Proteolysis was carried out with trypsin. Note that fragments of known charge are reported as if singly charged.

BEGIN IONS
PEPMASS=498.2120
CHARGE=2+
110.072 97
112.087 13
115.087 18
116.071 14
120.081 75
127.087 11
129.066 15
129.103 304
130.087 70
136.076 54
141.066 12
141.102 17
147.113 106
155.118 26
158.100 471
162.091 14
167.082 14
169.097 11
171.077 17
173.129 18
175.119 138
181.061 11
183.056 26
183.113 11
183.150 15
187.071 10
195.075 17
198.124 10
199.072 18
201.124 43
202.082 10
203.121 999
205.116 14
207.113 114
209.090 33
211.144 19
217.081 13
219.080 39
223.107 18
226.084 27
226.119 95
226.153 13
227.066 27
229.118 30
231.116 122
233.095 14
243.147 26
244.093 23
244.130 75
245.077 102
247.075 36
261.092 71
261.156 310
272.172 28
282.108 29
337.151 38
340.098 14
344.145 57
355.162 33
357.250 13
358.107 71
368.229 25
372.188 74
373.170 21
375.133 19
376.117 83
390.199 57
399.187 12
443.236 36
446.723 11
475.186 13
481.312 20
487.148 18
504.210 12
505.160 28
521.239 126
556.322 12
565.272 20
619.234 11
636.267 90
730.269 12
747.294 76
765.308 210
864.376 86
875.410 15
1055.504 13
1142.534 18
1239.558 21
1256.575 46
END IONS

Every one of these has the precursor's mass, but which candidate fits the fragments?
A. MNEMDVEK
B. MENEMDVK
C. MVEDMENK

C, peptide MVEDMENK. Matched b and y ions stand at 3 for A, 4 for B and 9 for C.

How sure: near certain, 99%
Labelled peaks:
129.103,y1-H2O
130.087,y1-NH3
147.113,y1
201.124,internal VE-CO
203.121,a2
217.081,internal ED-CO
219.080,internal DM-CO
226.084,internal EN-H2O
227.066,internal ED-H2O
229.118,internal VE
231.116,b2
233.095,internal ME-CO
243.147,y2-H2O
244.093,internal EN
244.130,y2-NH3
245.077,internal ED
247.075,internal DM
261.092,internal ME
261.156,y2
344.145,internal VED
358.107,internal EDM-H2O
372.188,y3-H2O
373.170,y3-NH3
375.133,internal MEN
376.117,internal EDM
390.199,y3
475.186,b4
504.210,y4-NH3
505.160,internal EDME
521.239,y4
619.234,y5-NH3
636.267,y5
747.294,y6-H2O
765.308,y6
864.376,y7